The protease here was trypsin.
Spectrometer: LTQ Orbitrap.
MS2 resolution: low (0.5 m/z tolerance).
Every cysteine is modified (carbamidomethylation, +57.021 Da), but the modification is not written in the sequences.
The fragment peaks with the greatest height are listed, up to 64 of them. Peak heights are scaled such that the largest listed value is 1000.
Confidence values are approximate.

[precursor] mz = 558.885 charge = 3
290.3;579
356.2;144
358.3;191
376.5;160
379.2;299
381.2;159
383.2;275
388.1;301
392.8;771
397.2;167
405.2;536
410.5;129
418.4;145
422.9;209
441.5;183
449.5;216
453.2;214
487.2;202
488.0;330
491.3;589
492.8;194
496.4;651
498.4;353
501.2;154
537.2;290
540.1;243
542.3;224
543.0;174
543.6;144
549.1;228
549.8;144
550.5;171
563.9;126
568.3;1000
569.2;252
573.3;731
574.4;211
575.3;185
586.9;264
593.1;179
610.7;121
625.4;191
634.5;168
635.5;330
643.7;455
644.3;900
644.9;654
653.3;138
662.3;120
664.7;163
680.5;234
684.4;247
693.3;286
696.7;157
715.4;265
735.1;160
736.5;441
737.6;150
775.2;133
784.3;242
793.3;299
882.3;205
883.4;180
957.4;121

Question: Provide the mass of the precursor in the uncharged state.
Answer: 1673.633 Da, from (m/z − 1.00728) × 3.

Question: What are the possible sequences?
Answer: DGHAPDSLS(+79.97)FYDDR (almost certain, 99%)

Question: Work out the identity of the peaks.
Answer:
y4 568.3
b12-H3PO4++ 644.3
y6-H3PO4++ 392.8
y2 290.3
y3 405.2
y7++ 498.4
b12++ 693.3
y5 715.4
b11-H3PO4++ 586.9
y4 iso1 569.2
b12-H2O++ 684.4
y6-H3PO4 784.3
y6 882.3
y11-H3PO4++ 634.5
b8++ 397.2
b4 381.2
b7-H2O 662.3